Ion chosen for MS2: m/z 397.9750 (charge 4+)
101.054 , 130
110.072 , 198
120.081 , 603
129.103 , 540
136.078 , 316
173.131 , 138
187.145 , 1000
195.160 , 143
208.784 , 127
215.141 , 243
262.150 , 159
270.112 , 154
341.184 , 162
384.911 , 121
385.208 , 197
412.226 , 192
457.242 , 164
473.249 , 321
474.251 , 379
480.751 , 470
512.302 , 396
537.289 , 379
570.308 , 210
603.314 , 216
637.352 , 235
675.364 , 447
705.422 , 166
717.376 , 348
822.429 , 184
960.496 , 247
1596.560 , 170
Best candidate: TLTSLIDKFNATHK, probability 0.90
Modifications: none
Chemical formula: C71H117N19O22
Share of listed intensity explained: 53%
Cleavages seen: 6 of 13
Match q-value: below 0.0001
Protein: Bacterial extracellular solute-binding protein (DEACI_1310, A0A8S0XVX2)
Residues: 54-67
Taxon: Acididesulfobacillus acetoxydans
Precursor neutral mass: 1587.871 Da
Residues the ladder does not order: T1-L2, S4-L5, D7-K8, N10-K14
What each peak is: immonium H at 110.072; immonium F at 120.081; y1-18 at 129.103; a2 at 187.145; b2 at 215.141; b4-18 at 385.208; y8^2 at 480.751; y9^2 at 537.289; y5 at 570.308; y11^2 at 637.352; y6 at 717.376; y8 at 960.496

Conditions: Sampled organism(s): Acididesulfobacillus acetoxydans. Experimental condition: strain: DSM 29876; material: cells; medium: anoxic basal medium with glycerol and yeast extract; time: mid-exponential phase; treatment: nitrate as electron acceptor (20 mM nitrate). Proteins were subjected to digestion with trypsin. The fragmentation method was HCD, and the measurements were made on Orbitrap Exploris 480.